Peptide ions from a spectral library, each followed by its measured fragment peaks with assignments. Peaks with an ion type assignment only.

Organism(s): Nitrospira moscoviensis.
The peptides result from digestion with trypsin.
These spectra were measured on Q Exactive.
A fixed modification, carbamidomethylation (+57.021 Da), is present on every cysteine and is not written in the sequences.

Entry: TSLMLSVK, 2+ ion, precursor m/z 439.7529
72.080[147] "V immonium"
74.060[522] "a1+"
84.081[181] "K-NH3 immonium"
86.097[999] "L/I immonium"
104.053[79] "M immonium"
129.102[302] "y1-H2O+"
130.086[102] "y1-NH3+"
147.112[235] "y1+"
161.091[379] "a2+"
173.128[80] "internal SL-CO"
189.087[134] "b2+"
201.123[78] "internal SL"
217.135[75] "internal LM-CO"
245.131[118] "internal LM"
246.179[79] "y2+"
333.215[157] "y3+"
446.294[117] "y4+"
577.334[140] "y5+"
690.412[90] "y6+"
Confidence: 99%

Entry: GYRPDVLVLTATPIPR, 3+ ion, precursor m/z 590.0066
136.075[673] "Y immonium"
175.118[574] "y1+"
255.144[433] "y2-NH3+"
272.170[406] "y2+"
482.307[685] "y4+"
583.353[364] "y5+"
654.391[300] "y6+"
688.337[548] "b6+"
755.438[446] "y7+"
801.423[999] "b7+"
868.516[230] "y8+"
900.487[734] "b8+"
Confidence: 99%

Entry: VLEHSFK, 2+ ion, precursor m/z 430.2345
72.081[999] "V immonium"
84.081[198] "K-NH3 immonium"
86.096[920] "L/I immonium"
110.071[156] "H immonium"
129.102[261] "y1-H2O+"
130.085[120] "y1-NH3+"
147.112[121] "y1+"
185.164[396] "a2+"
213.158[119] "b2+"
381.208[147] "y3+"
518.267[75] "y4+"
629.307[97] "y5-H2O+"
647.304[103] "y5+"
Confidence: 98%

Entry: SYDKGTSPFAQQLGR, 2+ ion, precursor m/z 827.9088
175.118[129] "y1+"
223.106[550] "a2+"
232.139[138] "y2+"
244.128[401] "internal DK"
251.100[183] "b2+"
702.860[148] "y13++"
916.493[676] "y8+"
1003.533[305] "y9+"
1161.592[999] "y11+"
Confidence: 99%